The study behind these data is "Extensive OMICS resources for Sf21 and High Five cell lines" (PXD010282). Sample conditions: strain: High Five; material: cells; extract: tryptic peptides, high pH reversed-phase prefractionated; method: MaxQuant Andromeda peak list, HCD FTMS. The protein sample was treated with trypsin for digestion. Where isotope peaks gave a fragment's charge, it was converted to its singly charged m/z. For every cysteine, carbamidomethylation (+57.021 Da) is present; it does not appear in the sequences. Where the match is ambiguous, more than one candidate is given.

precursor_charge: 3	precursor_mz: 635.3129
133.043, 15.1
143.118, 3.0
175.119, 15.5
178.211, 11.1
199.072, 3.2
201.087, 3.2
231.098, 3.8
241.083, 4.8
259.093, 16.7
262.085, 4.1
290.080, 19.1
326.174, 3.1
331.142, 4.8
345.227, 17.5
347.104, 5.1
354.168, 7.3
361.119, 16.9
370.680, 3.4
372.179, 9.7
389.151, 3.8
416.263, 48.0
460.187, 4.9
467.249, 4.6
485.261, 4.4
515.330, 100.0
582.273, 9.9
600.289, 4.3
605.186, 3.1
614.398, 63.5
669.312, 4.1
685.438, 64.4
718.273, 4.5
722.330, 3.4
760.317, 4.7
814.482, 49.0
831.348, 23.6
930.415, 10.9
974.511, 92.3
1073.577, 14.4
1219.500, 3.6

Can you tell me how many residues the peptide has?
17 amino acid residues.

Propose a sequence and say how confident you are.
#1 EEILDCAVCEAVVAAVR 99%

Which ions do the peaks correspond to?
133.043	imm C(cam)
175.119	y1
201.087	int EA
231.098	a2
241.083	b2-H2O
259.093	b2
262.085	int CE-CO
290.080	int CE
331.142	int CAV
345.227	y3
347.104	int DCA
354.168	b3-H2O
361.119	int CEA
372.179	b3
389.151	int LDC
416.263	y4
460.187	int LDCA
467.249	b4-H2O
485.261	b4
515.330	y5
582.273	b5-H2O
600.289	b5
614.398	y6
685.438	y7
760.317	b6
814.482	y8
831.348	b7
930.415	b8
974.511	y9
1073.577	y10
1219.500	b10

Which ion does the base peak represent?
The signal at m/z 515.330 corresponds to y5, namely the last 5 residues (VAAVR), charge 1+.

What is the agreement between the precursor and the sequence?
The error is -0.6 ppm relative to the theoretical m/z of 635.3133.